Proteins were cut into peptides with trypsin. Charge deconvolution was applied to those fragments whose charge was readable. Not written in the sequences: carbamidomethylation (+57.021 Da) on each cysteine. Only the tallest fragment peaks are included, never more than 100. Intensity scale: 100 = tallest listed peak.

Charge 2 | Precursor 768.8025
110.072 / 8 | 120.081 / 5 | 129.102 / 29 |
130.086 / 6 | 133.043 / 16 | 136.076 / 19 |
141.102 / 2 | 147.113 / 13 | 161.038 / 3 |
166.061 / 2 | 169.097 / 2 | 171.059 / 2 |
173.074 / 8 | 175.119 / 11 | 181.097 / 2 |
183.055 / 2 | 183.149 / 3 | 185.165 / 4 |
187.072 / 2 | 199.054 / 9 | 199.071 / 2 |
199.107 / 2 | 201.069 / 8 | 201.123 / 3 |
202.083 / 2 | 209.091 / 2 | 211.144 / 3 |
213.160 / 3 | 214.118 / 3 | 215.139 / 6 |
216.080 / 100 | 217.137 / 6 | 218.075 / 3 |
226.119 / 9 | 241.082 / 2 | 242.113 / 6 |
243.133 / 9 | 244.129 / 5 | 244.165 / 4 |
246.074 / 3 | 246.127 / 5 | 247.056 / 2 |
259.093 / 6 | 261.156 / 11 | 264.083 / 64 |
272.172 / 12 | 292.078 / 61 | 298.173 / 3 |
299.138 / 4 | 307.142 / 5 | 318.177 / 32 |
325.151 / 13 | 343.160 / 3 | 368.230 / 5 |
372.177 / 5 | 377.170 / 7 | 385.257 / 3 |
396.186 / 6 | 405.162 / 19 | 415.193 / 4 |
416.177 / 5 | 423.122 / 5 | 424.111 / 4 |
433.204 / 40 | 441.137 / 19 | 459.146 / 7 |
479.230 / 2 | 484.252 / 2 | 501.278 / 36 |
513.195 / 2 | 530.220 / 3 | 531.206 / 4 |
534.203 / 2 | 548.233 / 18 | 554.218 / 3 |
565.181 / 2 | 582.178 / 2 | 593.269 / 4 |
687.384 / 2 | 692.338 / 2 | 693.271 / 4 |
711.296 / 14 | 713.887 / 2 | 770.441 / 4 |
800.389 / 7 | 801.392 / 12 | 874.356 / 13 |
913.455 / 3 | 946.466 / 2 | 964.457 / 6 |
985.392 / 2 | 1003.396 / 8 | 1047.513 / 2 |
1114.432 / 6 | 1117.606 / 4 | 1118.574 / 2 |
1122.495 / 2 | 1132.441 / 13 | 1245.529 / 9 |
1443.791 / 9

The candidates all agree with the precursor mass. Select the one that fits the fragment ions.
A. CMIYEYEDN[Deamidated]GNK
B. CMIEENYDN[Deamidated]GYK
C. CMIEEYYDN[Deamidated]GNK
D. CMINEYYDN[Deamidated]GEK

Option C: CMIEEYYDN[Deamidated]GNK.

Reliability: 0.99
Peak labels: 129.102 y1-H2O, 130.086 y1-NH3, 133.043 a1, 136.076 immonium Y, 147.113 y1, 215.139 int(IE-CO), 241.082 int(EE-H2O), 243.133 int(IE), 244.129 y2-NH3, 259.093 int(EE), 261.156 y2, 264.083 a2, 292.078 b2, 318.177 y3, 372.177 int(IEE), 377.170 a3, 405.162 b3, 415.193 y4-H2O, 416.177 y4-NH3, 433.204 y4, 530.220 y5-H2O, 531.206 y5-NH3, 534.203 b4, 548.233 y5, 711.296 y6, 874.356 y7, 985.392 y8-H2O, 1003.396 y8, 1114.432 y9-H2O, 1132.441 y9, 1245.529 y10